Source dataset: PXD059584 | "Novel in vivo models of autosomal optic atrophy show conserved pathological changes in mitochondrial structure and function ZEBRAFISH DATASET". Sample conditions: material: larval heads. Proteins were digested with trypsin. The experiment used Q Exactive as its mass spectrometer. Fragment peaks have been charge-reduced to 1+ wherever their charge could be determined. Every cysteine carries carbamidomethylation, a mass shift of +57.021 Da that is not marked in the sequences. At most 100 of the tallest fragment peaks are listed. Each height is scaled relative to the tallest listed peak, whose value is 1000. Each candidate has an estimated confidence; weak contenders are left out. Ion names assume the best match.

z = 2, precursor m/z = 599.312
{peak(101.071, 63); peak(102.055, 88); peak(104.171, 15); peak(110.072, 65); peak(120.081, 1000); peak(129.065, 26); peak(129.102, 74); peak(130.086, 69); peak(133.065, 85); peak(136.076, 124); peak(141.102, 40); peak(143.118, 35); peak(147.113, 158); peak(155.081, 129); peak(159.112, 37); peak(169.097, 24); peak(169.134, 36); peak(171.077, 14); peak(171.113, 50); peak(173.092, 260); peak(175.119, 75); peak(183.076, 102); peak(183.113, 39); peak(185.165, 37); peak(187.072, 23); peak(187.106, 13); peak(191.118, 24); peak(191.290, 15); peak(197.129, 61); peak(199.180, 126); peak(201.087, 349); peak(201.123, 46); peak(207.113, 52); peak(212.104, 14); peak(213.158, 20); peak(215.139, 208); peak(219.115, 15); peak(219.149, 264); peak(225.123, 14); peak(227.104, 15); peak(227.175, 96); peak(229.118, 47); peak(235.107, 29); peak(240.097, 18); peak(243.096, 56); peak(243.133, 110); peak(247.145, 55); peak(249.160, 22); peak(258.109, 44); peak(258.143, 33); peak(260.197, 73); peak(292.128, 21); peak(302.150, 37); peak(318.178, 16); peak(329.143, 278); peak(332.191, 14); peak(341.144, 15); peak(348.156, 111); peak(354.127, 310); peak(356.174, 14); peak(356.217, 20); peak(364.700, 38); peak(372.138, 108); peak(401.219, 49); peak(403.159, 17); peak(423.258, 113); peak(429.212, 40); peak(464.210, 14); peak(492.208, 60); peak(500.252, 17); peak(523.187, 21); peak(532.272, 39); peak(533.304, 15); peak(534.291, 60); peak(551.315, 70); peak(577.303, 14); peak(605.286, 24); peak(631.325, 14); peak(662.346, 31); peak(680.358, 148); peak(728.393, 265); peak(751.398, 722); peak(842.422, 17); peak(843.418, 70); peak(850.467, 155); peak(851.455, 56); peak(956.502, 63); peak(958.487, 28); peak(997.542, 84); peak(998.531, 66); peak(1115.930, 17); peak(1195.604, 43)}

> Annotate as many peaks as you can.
{"147.113": "y1 +K", "260.197": "y2 +L", "423.258": "y3 +Y", "551.315": "y4 +Q", "680.358": "y5 +E", "751.398": "y6 +A", "850.467": "y7 +V", "997.542": "y8 +F", "201.087": "b2 +EA", "348.156": "b3 +F", "129.102": "y1-H2O", "130.086": "y1-NH3", "534.291": "y4-NH3", "662.346": "y5-H2O", "183.076": "b2-H2O", "429.212": "b4-H2O", "500.252": "b5-H2O", "102.055": "a1", "173.092": "a2", "143.118": "VA-CO internal", "171.113": "VA internal", "191.118": "AF-CO internal", "219.115": "AF internal", "219.149": "FV-CO internal", "240.097": "EQ-H2O internal", "247.145": "FV internal", "258.109": "EQ internal", "292.128": "QY internal", "329.143": "AEQ internal", "492.208": "AEQY internal", "101.071": "imm(Q)", "120.081": "imm(F)", "136.076": "imm(Y)"}

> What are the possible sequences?
EAFVAEQYLK
Assignment confidence: confident, 99%

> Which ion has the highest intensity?
m/z 120.081 represents imm(F), namely the immonium ion of phenylalanine.

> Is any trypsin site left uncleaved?
Count: 0.

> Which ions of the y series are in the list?
y1, y2, y3, y4, y5, y6, y7 and y8.

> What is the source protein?
Coatomer subunit beta' (copb2, Q6JWU7), residues 803 to 812.